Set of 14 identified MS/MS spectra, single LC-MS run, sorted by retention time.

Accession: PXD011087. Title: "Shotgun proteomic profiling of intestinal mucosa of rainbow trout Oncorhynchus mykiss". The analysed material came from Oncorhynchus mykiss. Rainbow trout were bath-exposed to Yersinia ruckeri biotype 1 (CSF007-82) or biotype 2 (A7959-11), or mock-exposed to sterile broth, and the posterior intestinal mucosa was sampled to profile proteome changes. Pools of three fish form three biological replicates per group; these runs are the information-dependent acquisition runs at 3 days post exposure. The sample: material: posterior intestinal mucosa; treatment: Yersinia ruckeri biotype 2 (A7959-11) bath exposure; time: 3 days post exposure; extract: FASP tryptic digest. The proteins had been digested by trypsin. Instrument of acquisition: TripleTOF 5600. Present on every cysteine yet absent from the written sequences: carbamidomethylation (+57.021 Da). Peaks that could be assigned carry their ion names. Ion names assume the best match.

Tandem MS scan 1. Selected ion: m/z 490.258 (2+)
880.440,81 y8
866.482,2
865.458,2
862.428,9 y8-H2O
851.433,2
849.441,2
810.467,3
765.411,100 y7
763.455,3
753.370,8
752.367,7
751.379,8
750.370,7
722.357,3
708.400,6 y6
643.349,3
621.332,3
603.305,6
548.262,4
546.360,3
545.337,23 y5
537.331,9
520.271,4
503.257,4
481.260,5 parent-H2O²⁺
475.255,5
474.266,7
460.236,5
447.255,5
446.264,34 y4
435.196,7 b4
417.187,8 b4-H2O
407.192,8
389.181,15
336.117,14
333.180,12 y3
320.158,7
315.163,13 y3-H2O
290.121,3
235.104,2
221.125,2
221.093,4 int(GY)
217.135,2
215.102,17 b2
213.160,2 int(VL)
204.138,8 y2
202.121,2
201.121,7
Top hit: VDGYVLEGK
Posterior probability: 99%
Not ruled out: none found

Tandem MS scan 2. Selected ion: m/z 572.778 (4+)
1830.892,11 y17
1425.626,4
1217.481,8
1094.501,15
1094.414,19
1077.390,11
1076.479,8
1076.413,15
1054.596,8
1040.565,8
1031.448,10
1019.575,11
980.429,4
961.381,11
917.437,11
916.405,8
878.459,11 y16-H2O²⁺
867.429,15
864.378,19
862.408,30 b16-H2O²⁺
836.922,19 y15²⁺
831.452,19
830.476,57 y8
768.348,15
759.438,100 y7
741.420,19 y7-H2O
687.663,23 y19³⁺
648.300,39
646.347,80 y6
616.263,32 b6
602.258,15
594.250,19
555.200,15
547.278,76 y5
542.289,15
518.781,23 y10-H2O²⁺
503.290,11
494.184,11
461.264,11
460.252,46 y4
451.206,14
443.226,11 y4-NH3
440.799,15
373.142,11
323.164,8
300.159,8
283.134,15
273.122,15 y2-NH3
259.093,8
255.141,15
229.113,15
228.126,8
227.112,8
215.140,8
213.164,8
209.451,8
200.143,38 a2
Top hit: NIDDGTSDRPYSHALVSGIDR
Posterior probability: 90%
Not ruled out: none found

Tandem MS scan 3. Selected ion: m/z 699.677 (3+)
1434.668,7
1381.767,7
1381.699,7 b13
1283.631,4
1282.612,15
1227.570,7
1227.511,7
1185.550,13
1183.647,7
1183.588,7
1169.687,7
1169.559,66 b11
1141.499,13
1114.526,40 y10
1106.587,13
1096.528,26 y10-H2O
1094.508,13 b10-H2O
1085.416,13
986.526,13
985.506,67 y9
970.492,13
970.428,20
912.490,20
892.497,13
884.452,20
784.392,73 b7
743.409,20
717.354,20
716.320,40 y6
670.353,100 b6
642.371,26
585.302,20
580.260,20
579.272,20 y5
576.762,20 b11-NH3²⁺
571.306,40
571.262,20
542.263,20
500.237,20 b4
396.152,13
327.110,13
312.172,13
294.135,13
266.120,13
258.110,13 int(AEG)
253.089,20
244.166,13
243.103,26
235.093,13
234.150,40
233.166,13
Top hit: DRVEAVNQAEGIVHDTESK
Posterior probability: 90%
Not ruled out: none found

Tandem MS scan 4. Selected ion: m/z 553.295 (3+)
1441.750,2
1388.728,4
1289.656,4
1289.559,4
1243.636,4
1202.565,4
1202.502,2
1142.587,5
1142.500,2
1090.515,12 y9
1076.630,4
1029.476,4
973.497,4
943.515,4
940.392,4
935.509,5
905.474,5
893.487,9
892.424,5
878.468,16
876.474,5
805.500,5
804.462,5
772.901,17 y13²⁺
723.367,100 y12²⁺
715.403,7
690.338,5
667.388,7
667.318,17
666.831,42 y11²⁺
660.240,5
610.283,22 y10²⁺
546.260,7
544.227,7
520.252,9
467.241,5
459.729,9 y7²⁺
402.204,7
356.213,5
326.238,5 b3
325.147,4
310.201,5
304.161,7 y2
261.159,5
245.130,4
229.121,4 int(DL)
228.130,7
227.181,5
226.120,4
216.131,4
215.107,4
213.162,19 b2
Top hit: LVILEGDLERSEER
Posterior probability: 99%
Not ruled out: none found

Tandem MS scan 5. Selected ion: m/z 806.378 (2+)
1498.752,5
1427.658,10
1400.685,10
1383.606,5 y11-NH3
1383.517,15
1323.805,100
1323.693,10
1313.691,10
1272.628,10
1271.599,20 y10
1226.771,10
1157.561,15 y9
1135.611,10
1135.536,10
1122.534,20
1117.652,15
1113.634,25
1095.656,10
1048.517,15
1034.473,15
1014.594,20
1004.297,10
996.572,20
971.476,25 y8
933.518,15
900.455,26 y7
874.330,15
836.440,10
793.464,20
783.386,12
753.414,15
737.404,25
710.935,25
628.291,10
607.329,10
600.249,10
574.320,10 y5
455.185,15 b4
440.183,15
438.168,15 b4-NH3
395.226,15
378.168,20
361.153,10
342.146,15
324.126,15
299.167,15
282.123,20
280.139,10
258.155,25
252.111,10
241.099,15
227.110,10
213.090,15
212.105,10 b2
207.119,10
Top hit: NPENWAYYQGLEK
Posterior probability: 99%
Not ruled out: none found

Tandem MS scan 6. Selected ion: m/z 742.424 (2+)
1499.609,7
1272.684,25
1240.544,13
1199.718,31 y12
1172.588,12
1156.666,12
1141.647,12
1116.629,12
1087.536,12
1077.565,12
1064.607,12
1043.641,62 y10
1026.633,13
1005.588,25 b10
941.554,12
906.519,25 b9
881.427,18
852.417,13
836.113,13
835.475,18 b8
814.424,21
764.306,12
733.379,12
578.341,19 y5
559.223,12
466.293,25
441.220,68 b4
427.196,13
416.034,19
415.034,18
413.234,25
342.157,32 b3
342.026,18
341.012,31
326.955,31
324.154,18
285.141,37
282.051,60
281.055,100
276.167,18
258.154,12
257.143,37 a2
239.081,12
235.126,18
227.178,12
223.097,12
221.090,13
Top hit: HFGVPVVVAVNAFK
Posterior probability: 90%
Not ruled out: none found

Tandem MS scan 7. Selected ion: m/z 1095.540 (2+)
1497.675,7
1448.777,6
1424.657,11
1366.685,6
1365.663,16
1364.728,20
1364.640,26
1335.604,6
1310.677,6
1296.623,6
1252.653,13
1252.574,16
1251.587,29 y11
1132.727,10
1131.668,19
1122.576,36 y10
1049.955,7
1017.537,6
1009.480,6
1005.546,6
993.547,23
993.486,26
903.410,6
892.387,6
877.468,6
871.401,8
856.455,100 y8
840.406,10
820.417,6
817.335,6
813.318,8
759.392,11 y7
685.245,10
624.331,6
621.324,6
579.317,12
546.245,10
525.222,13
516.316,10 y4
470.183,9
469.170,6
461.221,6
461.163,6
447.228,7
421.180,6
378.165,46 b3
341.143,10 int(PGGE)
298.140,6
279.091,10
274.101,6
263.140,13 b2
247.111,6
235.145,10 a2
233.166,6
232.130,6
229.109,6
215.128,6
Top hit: VYDVTTFLEEHPGGEEVLR
Posterior probability: 90%
Not ruled out: none found

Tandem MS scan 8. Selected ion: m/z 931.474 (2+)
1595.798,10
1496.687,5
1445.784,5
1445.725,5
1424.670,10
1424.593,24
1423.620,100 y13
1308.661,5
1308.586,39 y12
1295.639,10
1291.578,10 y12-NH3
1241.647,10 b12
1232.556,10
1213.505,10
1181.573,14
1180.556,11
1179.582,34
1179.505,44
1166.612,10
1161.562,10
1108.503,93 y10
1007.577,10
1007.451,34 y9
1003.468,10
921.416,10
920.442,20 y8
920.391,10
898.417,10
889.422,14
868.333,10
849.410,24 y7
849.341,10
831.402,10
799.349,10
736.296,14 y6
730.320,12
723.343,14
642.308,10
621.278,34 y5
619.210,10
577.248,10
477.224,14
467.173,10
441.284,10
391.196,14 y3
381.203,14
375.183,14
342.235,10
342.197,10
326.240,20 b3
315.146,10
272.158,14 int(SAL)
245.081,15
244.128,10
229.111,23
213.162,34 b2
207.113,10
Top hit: VLLLDEATSALDTESER
Posterior probability: 99%
Not ruled out: none found

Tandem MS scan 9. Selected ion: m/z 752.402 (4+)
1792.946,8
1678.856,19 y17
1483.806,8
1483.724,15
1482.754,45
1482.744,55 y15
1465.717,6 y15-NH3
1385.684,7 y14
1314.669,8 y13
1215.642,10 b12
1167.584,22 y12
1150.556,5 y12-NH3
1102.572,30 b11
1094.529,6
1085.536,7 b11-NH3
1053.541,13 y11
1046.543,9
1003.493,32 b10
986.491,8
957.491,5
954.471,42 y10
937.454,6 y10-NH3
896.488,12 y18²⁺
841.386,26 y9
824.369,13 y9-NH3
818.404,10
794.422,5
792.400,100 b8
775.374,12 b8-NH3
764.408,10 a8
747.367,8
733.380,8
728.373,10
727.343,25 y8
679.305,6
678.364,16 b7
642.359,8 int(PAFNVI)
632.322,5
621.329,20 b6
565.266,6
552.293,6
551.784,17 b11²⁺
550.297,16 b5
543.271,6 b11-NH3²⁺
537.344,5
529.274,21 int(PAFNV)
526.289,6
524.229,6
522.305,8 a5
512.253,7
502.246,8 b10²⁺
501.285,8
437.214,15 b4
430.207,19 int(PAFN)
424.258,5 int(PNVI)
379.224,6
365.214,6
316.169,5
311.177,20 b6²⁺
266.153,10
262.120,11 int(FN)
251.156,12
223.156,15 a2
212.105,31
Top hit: HIADLAGNPNVILPVPAFNVINGGSHAGNK
Posterior probability: 99%
Not ruled out: none found

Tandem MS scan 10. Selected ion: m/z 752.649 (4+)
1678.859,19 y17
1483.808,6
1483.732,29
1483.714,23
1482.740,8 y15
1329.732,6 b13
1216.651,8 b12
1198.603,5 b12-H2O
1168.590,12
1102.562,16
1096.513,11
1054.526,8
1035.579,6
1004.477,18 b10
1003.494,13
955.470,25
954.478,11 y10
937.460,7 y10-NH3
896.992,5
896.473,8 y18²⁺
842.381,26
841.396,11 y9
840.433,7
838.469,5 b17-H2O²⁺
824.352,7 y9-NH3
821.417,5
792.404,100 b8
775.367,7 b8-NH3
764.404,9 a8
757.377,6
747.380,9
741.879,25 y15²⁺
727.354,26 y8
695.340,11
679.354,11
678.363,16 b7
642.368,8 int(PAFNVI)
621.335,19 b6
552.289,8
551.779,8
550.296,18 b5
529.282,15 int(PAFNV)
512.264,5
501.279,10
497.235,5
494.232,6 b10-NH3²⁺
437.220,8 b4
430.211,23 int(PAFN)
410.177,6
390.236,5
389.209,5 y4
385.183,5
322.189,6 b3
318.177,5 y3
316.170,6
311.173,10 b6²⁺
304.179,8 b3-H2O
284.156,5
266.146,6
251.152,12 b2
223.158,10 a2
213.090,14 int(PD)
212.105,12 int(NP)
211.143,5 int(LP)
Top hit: HIADLAGNPDVILPVPAFNVINGGSHAGNK
Posterior probability: 99%
Not ruled out: none found

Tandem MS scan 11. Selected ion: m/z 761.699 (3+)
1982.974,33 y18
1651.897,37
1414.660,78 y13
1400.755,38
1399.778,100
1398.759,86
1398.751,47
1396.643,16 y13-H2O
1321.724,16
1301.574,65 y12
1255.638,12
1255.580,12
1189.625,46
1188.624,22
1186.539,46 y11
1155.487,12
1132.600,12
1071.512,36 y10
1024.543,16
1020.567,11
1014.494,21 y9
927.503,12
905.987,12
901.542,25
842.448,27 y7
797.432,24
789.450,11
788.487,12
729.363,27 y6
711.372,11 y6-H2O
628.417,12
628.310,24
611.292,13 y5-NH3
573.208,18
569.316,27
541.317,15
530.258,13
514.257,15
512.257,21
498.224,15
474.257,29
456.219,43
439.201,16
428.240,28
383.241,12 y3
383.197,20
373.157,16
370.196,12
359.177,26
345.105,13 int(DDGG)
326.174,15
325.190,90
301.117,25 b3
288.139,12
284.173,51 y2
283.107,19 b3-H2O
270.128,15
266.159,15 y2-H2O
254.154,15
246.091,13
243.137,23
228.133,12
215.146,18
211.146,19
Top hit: DGQPLNMILDDGGDLTNMVHK
Posterior probability: 99%
Not ruled out: none found

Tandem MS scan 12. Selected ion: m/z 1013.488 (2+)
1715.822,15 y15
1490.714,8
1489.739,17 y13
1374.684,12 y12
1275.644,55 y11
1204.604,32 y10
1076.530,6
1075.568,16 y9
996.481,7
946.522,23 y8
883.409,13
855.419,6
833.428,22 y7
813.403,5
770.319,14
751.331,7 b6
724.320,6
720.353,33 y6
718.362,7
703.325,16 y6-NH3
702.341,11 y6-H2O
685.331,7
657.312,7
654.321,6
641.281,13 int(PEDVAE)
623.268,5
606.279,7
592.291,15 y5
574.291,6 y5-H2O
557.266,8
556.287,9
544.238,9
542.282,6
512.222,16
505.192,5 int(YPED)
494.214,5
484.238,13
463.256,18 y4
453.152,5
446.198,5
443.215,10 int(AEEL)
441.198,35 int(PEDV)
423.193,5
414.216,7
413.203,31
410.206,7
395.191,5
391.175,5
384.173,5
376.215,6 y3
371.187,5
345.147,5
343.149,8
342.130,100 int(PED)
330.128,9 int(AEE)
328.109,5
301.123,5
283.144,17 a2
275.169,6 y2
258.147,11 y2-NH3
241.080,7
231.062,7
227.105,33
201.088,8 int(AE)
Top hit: FYPEDVAEELIQESTQK
Posterior probability: 99%
Not ruled out: none found

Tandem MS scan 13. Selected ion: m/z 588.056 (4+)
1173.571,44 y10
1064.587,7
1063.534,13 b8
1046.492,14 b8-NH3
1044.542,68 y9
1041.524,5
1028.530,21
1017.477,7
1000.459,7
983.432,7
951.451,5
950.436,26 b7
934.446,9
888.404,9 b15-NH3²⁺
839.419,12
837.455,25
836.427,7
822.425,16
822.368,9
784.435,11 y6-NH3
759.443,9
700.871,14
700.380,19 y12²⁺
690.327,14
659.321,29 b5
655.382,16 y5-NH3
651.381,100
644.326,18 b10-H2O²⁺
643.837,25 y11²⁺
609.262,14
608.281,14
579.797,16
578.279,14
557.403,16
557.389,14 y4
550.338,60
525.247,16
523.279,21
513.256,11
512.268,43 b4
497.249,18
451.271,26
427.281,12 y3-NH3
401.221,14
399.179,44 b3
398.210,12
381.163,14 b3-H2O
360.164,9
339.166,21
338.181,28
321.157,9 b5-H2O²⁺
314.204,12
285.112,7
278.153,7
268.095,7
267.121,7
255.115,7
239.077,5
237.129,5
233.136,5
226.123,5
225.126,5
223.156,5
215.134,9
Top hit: NFHIFYQLIEGGEEDLLRR
Posterior probability: 90%
Not ruled out: none found

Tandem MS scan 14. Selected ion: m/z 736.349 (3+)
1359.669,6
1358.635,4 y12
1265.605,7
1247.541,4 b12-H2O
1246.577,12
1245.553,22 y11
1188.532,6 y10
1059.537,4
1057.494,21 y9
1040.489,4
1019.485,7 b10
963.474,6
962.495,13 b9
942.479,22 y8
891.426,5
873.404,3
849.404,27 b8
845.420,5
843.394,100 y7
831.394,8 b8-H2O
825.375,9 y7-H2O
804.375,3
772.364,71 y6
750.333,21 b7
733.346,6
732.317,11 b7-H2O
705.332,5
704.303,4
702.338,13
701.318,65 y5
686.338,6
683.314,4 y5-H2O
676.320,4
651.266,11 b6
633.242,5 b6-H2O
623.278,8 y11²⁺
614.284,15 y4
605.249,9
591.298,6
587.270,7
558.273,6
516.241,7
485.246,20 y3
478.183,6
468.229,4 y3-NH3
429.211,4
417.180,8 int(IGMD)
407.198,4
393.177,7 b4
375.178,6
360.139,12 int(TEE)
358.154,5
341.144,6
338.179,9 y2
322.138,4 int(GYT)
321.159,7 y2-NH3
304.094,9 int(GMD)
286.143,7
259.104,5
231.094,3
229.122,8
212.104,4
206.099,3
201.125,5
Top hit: AGYTEEVVIGMDVAASEFYR
Posterior probability: 99%
Not ruled out: none found